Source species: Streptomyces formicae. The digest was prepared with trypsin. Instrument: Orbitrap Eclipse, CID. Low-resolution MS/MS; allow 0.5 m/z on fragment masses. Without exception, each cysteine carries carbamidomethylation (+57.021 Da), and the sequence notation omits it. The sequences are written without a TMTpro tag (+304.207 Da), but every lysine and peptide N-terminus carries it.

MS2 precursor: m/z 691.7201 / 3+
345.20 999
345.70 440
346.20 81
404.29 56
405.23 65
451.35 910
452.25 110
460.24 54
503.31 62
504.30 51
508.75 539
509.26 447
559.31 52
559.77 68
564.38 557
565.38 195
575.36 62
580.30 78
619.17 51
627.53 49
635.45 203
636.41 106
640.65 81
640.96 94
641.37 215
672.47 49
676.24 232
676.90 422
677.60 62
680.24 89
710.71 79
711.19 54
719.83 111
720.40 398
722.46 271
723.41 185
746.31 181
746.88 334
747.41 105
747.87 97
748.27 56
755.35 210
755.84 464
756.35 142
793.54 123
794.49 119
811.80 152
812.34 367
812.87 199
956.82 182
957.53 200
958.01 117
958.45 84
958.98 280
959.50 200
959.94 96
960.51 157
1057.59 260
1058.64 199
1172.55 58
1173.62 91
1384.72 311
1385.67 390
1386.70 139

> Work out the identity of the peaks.
345.20 b3++
451.35 y1
452.25 y1 isotope
508.75 b6++
559.77 b7++
564.38 y2
565.38 y2 isotope
635.45 y3
636.41 y3 isotope
640.96 b8++
672.47 b3-NH3
676.24 b9++
719.83 b10++
722.46 y4
755.84 b11++
793.54 y5
812.34 b12++
1057.59 y7
1058.64 y7 isotope
1172.55 y8
1384.72 y10

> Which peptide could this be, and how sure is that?
RLDPDDTYASALK
Match probability: 99%